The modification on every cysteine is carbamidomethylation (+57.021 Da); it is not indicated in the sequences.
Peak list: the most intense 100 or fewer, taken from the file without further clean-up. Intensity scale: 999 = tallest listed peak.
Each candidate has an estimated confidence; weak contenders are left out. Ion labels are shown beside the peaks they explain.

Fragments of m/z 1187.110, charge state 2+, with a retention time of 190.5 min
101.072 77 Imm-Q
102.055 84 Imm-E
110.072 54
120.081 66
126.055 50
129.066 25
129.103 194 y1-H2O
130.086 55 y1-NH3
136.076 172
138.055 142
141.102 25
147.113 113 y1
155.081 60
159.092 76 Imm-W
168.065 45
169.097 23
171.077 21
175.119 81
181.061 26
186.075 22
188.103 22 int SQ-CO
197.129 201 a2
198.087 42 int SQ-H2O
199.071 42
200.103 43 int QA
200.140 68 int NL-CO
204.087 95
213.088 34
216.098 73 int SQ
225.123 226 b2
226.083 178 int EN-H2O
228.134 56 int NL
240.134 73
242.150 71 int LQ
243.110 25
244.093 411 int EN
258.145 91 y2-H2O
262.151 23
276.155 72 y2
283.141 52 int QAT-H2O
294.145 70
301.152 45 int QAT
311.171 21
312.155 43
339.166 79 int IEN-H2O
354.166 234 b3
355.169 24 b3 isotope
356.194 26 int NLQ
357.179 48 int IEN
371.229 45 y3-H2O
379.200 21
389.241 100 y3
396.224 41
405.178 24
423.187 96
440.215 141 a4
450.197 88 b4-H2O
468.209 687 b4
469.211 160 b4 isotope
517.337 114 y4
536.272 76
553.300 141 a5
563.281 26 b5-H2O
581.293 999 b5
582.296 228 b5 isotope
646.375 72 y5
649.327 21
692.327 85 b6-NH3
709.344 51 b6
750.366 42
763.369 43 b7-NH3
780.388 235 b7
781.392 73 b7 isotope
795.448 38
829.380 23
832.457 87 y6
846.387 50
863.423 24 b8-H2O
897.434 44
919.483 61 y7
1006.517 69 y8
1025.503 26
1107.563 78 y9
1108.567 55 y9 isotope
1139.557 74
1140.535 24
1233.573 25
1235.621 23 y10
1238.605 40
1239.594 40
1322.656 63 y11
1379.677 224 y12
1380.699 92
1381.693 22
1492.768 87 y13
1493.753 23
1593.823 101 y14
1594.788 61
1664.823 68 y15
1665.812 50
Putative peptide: [-17.0265]-QIENLQATLGSQTSSWEKLEK (confidence 90%)
Elemental formula: C103H165N27O37 | Calculated mass: 2372.1860 Da | Matched intensity: 76% | Bond coverage: 19 of 20 | Source protein: TATA element modulatory factor (TMF1, P82094) | Species: Homo sapiens | Precursor neutral mass: 2372.205 Da | Order not fixed by the main ion series: Q1-I2

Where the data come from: The sample originates from Homo sapiens. Experimental condition: strain: ZR-75-1; material: cultured breast cancer cells; health: breast carcinoma cell line; method: label-free LC-MS/MS, Q Exactive. Peptides were produced with trypsin as the protease. Ions fragmented via HCD.